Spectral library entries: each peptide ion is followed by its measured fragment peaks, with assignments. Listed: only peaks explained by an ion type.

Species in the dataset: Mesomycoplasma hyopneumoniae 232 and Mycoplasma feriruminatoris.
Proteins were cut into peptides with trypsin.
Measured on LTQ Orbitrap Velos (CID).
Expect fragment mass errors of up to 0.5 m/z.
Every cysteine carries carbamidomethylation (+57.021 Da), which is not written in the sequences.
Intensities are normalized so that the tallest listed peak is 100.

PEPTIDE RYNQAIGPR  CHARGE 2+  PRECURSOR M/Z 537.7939
157.1	6 <y(1)-H2O>,
175.1	10 <y(1)>,
272.2	7 <y(2)>,
303.2	16 <b(2)-NH3>,
312.2	71 <y(3)-NH3>,
320.2	6 <b(2)>,
329.2	21 <y(3)>,
406.3	6 <a(3)>,
417.3	10 <b(3)-NH3>,
434.2	17 <b(3)>,
442.2	20 <y(4)>,
443.3	6 <y(4) iso1>,
513.4	17 <y(5)>,
562.4	18 <b(4)>,
605.4	25 <a(5)>,
633.3	46 <b(5)>,
634.4	17 <b(5) iso1>,
641.3	20 <y(6)>,
642.5	7 <y(6) iso1>,
738.4	21 <y(7)-NH3>,
746.4	100 <b(6)>,
747.5	32 <b(6) iso1>,
755.4	69 <y(7)>,
756.6	23 <y(7) iso1>,
786.4	30 <b(7)-NH3>,
787.5	18 <b(7)-NH3 iso1>,
803.5	50 <b(7)>,
804.5	20 <b(7) iso1>,
882.6	5 <b(8)-H2O>,
900.5	15 <b(8)>,
901.5	20 <y(8)-NH3>,
902.4	10 <y(8)-NH3 iso1>,
918.5	72 <y(8)>,
919.5	41 <y(8) iso1>
Match confidence: very strong

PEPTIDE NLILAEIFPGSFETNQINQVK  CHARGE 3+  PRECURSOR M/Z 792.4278
313.1	27 <a(3)>,
341.2	22 <b(3)>,
365.2	53 <y(6)++>,
436.2	10 <b(4)-H2O>,
454.1	28 <b(4)>,
488.3	20 <y(4)>,
525.3	10 <b(5)>,
583.3	14 <y(5)-H2O>,
584.3	15 <y(5)-NH3>,
601.2	82 <y(5)>,
602.3	23 <y(5) iso1>,
611.2	57 <y(10)++>,
654.5	15 <b(6) or y(11)++>,
729.5	10 <y(6)>,
731.5	87 <y(13)++>,
750.5	18 <b(7)-NH3>,
805.1	58 <y(14)++>,
888.2	12 <b(16)++>,
897.6	12 <b(8)-NH3>,
914.5	35 <b(8)>,
926.2	18 <y(16)++>,
944.6	37 <y(8) or b(17)++>,
961.7	39 <y(17)++>,
1018.2	75 <y(18)++>,
1065.9	43 <b(19)++>,
1074.8	41 <y(19)++>,
1106.3	9 <b(20)-H2O++>,
1115.2	100 <b(20)++>,
1461.9	14 <y(13)>
Match confidence: very strong

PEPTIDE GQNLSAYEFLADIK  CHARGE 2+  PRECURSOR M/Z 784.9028
260.2	5 <y(2)>,
283.2	3 <b(3)-NH3>,
300.1	7 <b(3)>,
375.3	9 <y(3)>,
385.3	9 <a(4)>,
396.2	3 <b(4)-NH3>,
413.2	11 <b(4)>,
446.3	13 <y(4)>,
482.3	2 <b(5)-H2O>,
483.2	6 <b(5)-NH3>,
500.2	7 <b(5)>,
501.3	2 <b(5) iso1>,
553.3	8 <b(6)-H2O>,
559.4	13 <y(5)>,
571.3	10 <b(6)>,
692.6	3 <y(12)++>,
706.4	25 <y(6)>,
707.5	3 <y(6) iso1>,
716.3	4 <b(7)-H2O>,
717.4	7 <b(7)-NH3>,
734.4	6 <b(7)>,
735.4	2 <b(7) iso1>,
817.5	3 <y(7)-H2O>,
835.5	35 <y(7)>,
836.5	5 <y(7) iso1>,
845.5	3 <b(8)-H2O>,
846.4	3 <b(8)-NH3>,
863.4	5 <b(8)>,
864.5	2 <b(8) iso1>,
992.5	3 <b(9)-H2O>,
998.5	62 <y(8)>,
999.5	21 <y(8) iso1>,
1010.5	5 <b(9)>,
1011.6	2 <b(9) iso1>,
1069.6	49 <y(9)>,
1070.6	8 <y(9) iso1>,
1106.6	6 <b(10)-NH3>,
1107.7	2 <b(10)-NH3 iso1>,
1123.7	7 <b(10)>,
1124.7	6 <b(10) iso1>,
1138.6	3 <y(10)-H2O>,
1156.6	100 <y(10)>,
1157.6	33 <y(10) iso1>,
1177.6	4 <b(11)-NH3>,
1194.6	10 <b(11)>,
1195.6	4 <b(11) iso1>,
1269.7	15 <y(11)>,
1270.8	4 <y(11) iso1>,
1309.7	8 <b(12)>,
1310.6	3 <b(12) iso1>,
1383.8	22 <y(12)>,
1384.9	10 <y(12) iso1>,
1422.8	6 <b(13)>,
1423.7	3 <b(13) iso1>
Match confidence: very strong

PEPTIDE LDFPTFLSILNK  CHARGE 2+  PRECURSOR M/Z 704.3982
261.2	3 <y(2)>,
374.2	6 <y(3)>,
376.2	9 <b(3)>,
487.3	9 <y(4)>,
516.7	25 <y(9)++>,
574.3	27 <b(5) or y(5)>,
581.4	15 <y(10)-H2O++>,
590.5	100 <y(10)++>,
721.5	5 <b(6)>,
834.5	32 <y(7)>,
835.5	10 <y(7) iso1>,
935.7	21 <y(8)>,
936.6	10 <y(8) iso1>,
1014.7	6 <y(9)-H2O>,
1016.6	8 <b(9)-H2O>,
1032.6	92 <y(9)>,
1033.7	43 <y(9) iso1>,
1034.6	4 <b(9)>,
1129.7	3 <b(10)-H2O>,
1179.8	13 <y(10)>,
1294.7	4 <y(11)>
Match confidence: very strong